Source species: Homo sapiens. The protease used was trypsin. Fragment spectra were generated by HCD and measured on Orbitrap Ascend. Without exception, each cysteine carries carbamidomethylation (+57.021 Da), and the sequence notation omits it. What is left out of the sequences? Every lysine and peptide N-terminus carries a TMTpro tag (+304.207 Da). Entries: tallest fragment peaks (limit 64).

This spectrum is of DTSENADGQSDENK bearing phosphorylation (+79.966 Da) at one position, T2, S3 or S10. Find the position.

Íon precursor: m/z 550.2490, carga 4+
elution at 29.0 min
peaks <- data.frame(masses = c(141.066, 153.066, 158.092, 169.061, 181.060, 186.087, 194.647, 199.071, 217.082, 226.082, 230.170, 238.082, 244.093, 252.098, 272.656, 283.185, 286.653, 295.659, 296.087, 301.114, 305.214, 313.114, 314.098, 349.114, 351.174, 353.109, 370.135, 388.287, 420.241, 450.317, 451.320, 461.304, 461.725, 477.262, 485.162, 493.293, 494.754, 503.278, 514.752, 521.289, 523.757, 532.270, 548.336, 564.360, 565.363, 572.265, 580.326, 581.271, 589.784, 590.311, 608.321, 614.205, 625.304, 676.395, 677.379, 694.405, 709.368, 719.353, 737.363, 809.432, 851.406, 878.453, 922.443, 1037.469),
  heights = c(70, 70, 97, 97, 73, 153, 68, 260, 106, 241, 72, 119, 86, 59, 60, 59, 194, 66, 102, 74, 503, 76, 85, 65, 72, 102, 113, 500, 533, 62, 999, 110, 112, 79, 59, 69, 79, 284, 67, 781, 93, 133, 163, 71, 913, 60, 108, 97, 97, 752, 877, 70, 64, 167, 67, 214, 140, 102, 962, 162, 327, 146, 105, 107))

It is S10, and not S3, that fits b3 at 608.321, b4 at 737.363 and b5 at 851.406. Putting the modification on S10 matches b2 at 521.289, b3 at 608.321 and b4 at 737.363; putting it on T2 does not. S10 is the modified position, so the peptide reads DTSENADGQS[+79.9663]DENK.

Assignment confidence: 99%
Assigned peaks:
y1 451.320
y2 565.363
y2++ 283.185
y3 694.405
y4 809.432
b1 420.241
b2 521.289
b3 608.321
b4 737.363
b5 851.406
b6 922.443
b7 1037.469
y2-NH3 548.336
y3-H2O 676.395
y3-NH3 677.379
y5-H3PO4 878.453
y7-H3PO4++ 532.270
y8-H3PO4++ 589.784
y9-H3PO4++ 625.304
b2-H2O 503.278
b3-H2O 590.311
b4-H2O 719.353
a2 493.293
a3 580.326
a4 709.368
NA-CO internal 158.092
NA internal 186.087
SE-H2O internal 199.071
SE internal 217.082
EN-H2O internal 226.082
EN internal 244.093
NAD internal 301.114
whole tag 305.214